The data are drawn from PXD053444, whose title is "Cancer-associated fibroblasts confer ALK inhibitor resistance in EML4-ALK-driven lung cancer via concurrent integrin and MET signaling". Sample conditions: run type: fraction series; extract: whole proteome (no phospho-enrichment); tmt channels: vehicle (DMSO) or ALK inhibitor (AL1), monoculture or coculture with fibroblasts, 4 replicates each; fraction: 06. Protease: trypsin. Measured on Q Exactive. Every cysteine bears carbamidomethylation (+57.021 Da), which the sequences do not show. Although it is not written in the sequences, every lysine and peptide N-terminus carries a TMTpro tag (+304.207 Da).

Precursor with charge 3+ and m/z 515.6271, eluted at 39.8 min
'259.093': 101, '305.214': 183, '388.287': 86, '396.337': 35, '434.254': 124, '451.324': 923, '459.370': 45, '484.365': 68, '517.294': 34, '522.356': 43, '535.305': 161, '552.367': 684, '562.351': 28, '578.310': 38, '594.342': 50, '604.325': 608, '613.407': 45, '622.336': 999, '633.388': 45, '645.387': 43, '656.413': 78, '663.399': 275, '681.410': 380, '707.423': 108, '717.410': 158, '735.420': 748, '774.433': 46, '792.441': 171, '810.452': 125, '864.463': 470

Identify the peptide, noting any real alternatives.
ETSLEETK (confidence 99%)

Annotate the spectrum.
622.336 b3
451.324 y1
735.420 b4
552.367 y2
604.325 b3-H2O
864.463 b5
681.410 y3
663.399 y3-H2O
305.214 intact tag
792.441 y4-H2O
535.305 b2
717.410 b4-H2O
810.452 y4
434.254 b1
707.423 a4
259.093 internal-EE
594.342 a3
517.294 b2-H2O

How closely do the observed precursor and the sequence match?
The computed m/z is 515.6270; the error is therefore +0.3 ppm.

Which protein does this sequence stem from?
E3 ubiquitin-protein ligase HUWE1 (HUWE1, Q7Z6Z7), residues 1734 to 1741.